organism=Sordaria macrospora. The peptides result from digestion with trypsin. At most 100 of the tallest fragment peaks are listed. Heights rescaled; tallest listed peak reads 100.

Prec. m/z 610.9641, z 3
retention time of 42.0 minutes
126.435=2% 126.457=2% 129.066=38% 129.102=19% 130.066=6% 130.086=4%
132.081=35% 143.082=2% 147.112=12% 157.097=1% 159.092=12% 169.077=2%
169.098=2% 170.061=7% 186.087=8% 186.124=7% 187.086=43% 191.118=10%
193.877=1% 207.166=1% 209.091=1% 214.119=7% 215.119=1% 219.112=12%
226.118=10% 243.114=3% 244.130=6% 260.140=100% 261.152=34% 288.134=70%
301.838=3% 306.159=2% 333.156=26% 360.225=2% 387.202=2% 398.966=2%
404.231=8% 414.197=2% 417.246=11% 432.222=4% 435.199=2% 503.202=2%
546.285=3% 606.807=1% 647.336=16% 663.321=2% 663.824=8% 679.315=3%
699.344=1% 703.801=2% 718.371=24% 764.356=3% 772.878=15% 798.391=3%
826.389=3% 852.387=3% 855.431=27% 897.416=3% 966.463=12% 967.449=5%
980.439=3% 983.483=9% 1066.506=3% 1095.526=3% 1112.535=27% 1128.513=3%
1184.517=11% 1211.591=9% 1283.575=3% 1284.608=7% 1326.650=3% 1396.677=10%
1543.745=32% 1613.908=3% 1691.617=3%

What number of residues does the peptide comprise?
16 residues.

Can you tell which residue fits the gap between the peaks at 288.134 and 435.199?
For a gap of 147.065, the match is phenylalanine (F), with residue mass 147.068.

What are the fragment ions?
147.112 [y1 +K] | 261.152 [y2 +N] | 360.225 [y3 +V] | 417.246 [y4 +G] | 546.285 [y5 +E] | 647.336 [y6 +T] | 718.371 [y7 +A] | 855.431 [y8 +H] | 983.483 [y9 +Q] | 1112.535 [y10 +E] | 1211.591 [y11 +V] | 663.321 [y12++ +N] | 1396.677 [y13 +A] | 1543.745 [y14 +F] | 288.134 [b2 +TW] | 435.199 [b3 +F] | 129.102 [y1-H2O] | 130.086 [y1-NH3] | 244.130 [y2-NH3] | 966.463 [y9-NH3] | 1095.526 [y10-NH3] | 260.140 [a2] | 157.097 [int(GV)] | 186.087 [int(AN)] | 186.124 [int(NV-CO)] | 191.118 [int(FA-CO)] | 214.119 [int(NV)] | 219.112 [int(FA)] | 333.156 [int(FAN)] | 414.197 [int(ANVE)] | 432.222 [int(FANV)] | 159.092 [imm W]

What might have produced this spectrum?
{"TWFANVEQHATEGVNK": 0.99}

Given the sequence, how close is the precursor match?
Expected m/z 610.9638; deviation +0.4 ppm.

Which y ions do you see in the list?
y1, y2, y3, y4, y5, y6, y7, y8, y9, y10, y11, y12, y13 and y14.

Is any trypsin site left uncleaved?
The peptide contains none.